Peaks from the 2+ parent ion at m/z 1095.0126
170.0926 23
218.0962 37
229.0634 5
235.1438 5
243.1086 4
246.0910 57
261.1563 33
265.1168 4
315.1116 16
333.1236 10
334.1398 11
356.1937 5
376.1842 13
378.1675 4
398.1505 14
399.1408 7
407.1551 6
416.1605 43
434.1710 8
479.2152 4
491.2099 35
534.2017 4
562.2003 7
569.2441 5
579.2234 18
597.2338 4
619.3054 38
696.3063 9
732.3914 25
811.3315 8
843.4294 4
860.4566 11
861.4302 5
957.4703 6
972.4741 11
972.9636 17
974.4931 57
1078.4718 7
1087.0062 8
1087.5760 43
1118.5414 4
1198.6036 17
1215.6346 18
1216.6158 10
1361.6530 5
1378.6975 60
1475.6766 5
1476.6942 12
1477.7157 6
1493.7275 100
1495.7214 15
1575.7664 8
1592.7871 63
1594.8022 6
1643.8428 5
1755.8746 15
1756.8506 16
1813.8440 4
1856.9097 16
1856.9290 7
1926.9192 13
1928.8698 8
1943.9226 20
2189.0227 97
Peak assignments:
261.1563 y2
376.1842 y3
491.2099 y4
619.3054 y5
732.3914 y6
860.4566 y7
974.4931 y8
1087.5760 y9
1215.6346 y10
1378.6975 y11
1493.7275 y12
1592.7871 y13
1856.9097 y15
1943.9226 y16
972.4741 y16(2+)
246.0910 b2
333.1236 b3
434.1710 b4
597.2338 b5
696.3063 b6
811.3315 b7
1813.8440 b15
1928.8698 b16
843.4294 y7-NH3
957.4703 y8-NH3
1198.6036 y10-NH3
1476.6942 y12-NH3
1575.7664 y13-NH3
1926.9192 y16-NH3
229.0634 b2-NH3
315.1116 b3-H2O
416.1605 b4-H2O
579.2234 b5-H2O
218.0962 a2
569.2441 a5
2189.0227 precursor
243.1086 int. NQ
265.1168 int. TY
356.1937 int. QIN
378.1675 int. YVD
407.1551 int. DYQ
479.2152 int. TYVD
First choice: NMSTYVDYQINQLKDDNK (confident)
Molecular formula: C93H145N25O34S | Precursor mass error: -0.0 ppm | Matched intensity: 83% | Bond coverage: 15 of 17 | Neutral mass: 2188.011 Da | Residues whose order the peaks leave open: N1-M2, N17-K18

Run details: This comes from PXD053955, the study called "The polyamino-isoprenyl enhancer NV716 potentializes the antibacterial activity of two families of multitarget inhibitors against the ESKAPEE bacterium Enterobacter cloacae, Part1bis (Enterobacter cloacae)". The sample was prepared from Enterobacter cloacae. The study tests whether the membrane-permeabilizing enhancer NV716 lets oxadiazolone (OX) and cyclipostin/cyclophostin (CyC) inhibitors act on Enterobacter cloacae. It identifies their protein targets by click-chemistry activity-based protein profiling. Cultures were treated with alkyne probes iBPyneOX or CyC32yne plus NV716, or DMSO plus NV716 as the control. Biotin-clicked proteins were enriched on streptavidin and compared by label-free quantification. Sample conditions: strain: ATCC 23355; material: cell lysate; extract: streptavidin enrichment of click-labelled proteins. Proteolysis was carried out with trypsin. Data acquired on Q Exactive Plus. The peak lists were processed by MaxQuant, which moves fragments of known charge to their 1+ m/z.